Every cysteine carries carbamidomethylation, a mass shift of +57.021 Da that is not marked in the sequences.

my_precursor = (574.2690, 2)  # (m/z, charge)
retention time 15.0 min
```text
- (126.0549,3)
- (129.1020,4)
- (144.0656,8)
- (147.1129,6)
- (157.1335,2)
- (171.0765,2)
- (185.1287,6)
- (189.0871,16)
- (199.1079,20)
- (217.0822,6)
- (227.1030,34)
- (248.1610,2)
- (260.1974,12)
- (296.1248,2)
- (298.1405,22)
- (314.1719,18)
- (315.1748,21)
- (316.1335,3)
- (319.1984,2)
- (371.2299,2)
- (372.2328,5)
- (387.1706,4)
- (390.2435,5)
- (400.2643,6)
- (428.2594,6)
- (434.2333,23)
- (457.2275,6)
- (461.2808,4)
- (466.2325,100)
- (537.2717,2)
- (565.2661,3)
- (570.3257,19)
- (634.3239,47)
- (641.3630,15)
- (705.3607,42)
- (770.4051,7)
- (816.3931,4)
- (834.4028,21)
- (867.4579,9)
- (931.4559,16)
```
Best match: DTPEAPAM(+15.99)ATK (99%)
Chemical formula: C47H78N12O19S
Precursor mass error: +0.7 ppm
Share of listed intensity explained: 77%
Backbone bonds with an ion: 9 of 10
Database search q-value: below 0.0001
Explained peaks: 147.1129 -> y1 +K, 248.1610 -> y2 +T, 319.1984 -> y3 +A, 466.2325 -> y4 +M(+15.99), 537.2717 -> y5 +A, 634.3239 -> y6 +P, 705.3607 -> y7 +A, 834.4028 -> y8 +E, 931.4559 -> y9 +P, 217.0822 -> b2 +DT, 129.1020 -> y1-H2O, 570.3257 -> y6-CH4SO, 641.3630 -> y7-CH4SO, 770.4051 -> y8-CH4SO, 816.3931 -> y8-H2O, 867.4579 -> y9-CH4SO, 457.2275 -> y9-H2O^2, 296.1248 -> b3-H2O, 189.0871 -> a2, 565.2661 -> precursor-H2O^2, 199.1079 -> int TP, 227.1030 -> int PE, 298.1405 -> int PEA, 316.1335 -> int PAM(+15.99), 387.1706 -> int APAM(+15.99)

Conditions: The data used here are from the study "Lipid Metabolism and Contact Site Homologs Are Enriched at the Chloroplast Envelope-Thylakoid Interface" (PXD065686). Organism(s): Lathyrus oleraceus. Experimental condition: material: chloroplast membrane fraction; extract: sucrose gradient membrane fraction, in-gel tryptic digest. The peptides come from proteins digested with trypsin. Spectrometer: Orbitrap Eclipse.